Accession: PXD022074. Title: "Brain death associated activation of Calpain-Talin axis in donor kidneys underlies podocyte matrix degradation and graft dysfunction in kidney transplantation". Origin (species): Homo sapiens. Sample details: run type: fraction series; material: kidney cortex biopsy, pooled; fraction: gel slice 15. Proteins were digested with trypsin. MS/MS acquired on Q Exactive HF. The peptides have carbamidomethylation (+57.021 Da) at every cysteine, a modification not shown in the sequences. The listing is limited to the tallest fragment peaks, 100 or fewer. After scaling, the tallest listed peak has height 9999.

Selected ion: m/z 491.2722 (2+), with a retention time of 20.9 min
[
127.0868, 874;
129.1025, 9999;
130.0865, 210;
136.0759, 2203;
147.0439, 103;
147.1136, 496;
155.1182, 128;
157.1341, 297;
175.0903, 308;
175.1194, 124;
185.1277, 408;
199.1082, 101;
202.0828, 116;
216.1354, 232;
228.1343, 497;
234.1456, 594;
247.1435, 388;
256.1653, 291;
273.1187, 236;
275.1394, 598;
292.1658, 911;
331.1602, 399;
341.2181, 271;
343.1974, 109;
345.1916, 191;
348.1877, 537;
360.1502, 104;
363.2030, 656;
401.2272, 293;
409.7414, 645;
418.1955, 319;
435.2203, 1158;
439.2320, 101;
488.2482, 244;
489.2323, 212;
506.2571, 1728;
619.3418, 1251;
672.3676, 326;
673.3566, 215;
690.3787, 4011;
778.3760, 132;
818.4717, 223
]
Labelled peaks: 147.1136: y(1) | 234.1456: y(2) | 348.1877: y(3) | 435.2203: y(4) | 506.2571: y(5) | 619.3418: y(6) | 690.3787: y(7) | 818.4717: y(8) | 409.7414: y(8)²⁺ | 292.1658: b(2) | 363.2030: b(3) | 129.1025: y(1)-H2O | 130.0865: y(1)-NH3 | 216.1354: y(2)-H2O | 331.1602: y(3)-NH3 | 418.1955: y(4)-NH3 | 488.2482: y(5)-H2O | 489.2323: y(5)-NH3 | 672.3676: y(7)-H2O | 673.3566: y(7)-NH3 | 401.2272: y(8)-NH3²⁺ | 275.1394: b(2)-NH3 | 345.1916: b(3)-H2O | 157.1341: internal AI-CO | 185.1277: internal AI | 202.0828: internal SN | 256.1653: internal AIA | 273.1187: internal ASN | 343.1974: internal AIAS | 360.1502: internal ASNS | 136.0759: imm(Y)
Call: YKAIASNSK
Assignment confidence: 99%
Alternative assignments: none
Modified residues: none; Molecular formula: C43H72N12O14; Precursor mass error: +0.8 ppm; Intensity explained: 91%; Backbone bonds with an ion: 8 of 8; Species: Homo sapiens; Precursor neutral mass: 980.530 Da; Order not shown by the fragments: none